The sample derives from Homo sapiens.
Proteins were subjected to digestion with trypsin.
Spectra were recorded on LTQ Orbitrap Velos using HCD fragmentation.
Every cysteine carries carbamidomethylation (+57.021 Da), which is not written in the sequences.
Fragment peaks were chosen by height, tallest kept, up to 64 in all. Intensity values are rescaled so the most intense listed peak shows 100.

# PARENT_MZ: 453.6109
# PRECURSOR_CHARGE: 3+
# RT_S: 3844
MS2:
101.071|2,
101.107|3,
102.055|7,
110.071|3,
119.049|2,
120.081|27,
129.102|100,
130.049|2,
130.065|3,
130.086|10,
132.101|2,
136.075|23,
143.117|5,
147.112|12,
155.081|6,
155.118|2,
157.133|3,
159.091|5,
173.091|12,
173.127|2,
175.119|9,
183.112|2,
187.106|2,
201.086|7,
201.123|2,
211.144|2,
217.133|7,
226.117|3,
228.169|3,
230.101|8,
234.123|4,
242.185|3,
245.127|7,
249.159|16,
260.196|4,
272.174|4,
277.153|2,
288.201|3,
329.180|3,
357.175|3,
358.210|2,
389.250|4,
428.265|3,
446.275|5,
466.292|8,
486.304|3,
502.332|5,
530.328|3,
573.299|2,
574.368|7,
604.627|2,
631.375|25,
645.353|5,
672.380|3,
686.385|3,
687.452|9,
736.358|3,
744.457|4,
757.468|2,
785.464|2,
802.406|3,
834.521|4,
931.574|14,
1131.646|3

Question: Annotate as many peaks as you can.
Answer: 147.11 y1, 260.20 y2, 446.28 y3, 574.37 y4, 687.45 y5, 834.52 y6, 931.57 y7, 466.29 y7++, 1131.65 y9, 228.17 b2, 129.10 y1-H2O, 130.09 y1-NH3, 242.19 y2-H2O, 428.27 y3-H2O, 211.14 b2-NH3, 329.18 int. KAE, 358.21 int. PFI, 486.30 int. PFIK, 672.38 int. PFIKW, 785.46 int. PFIKWL, 101.11 imm. K, 102.06 imm. E, 120.08 imm. F, 159.09 imm. W

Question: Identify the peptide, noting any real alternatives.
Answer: VKAEPFIKWLK, probability 0.99